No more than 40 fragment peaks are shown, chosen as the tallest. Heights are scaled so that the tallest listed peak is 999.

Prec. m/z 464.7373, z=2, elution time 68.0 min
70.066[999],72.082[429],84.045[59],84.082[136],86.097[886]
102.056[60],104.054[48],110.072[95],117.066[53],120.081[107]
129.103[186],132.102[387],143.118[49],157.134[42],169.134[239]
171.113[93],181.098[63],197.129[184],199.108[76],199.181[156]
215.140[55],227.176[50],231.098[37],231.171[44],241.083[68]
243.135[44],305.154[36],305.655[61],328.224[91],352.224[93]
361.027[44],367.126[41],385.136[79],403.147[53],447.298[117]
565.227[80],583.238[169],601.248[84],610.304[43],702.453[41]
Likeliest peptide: EEGSPTPVL, 0.98
Elemental formula: C40H65N9O16 | Monoisotopic mass: 927.4549 Da | Share of listed intensity explained: 72% | Backbone bonds with an ion: 4 of 8 | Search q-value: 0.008 | Protein match: Menin (MEN1, O00255) | Protein positions: 424-432 | Taxon: Homo sapiens | Neutral mass: 927.460 Da | Order taken from the database: E1-S4, P5-T6
Interpreted peaks:
70.07 → Imm-P
72.08 → Imm-V
84.05 → Imm-E-H2O
86.10 → Imm-L/I
102.06 → a1
132.10 → y1
169.13 → int. PV-CO
171.11 → int. PT-CO
181.10 → int. PT-H2O
197.13 → int. PV
199.11 → int. PT
231.10 → a2
231.17 → y2
241.08 → b2-H2O
328.22 → y3
385.14 → b4-H2O
403.15 → b4
583.24 → b6-H2O
601.25 → b6

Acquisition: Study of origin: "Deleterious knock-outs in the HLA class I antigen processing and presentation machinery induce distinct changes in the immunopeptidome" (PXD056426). The origin of the sample is Homo sapiens. Sample details: strain: HAP1; material: cultured cells; extract: HLA class I immunopeptides (W6/32 immunoprecipitation). Take into account that no protease digestion was applied to these peptides. How were the spectra acquired? On Q Exactive HF, using HCD.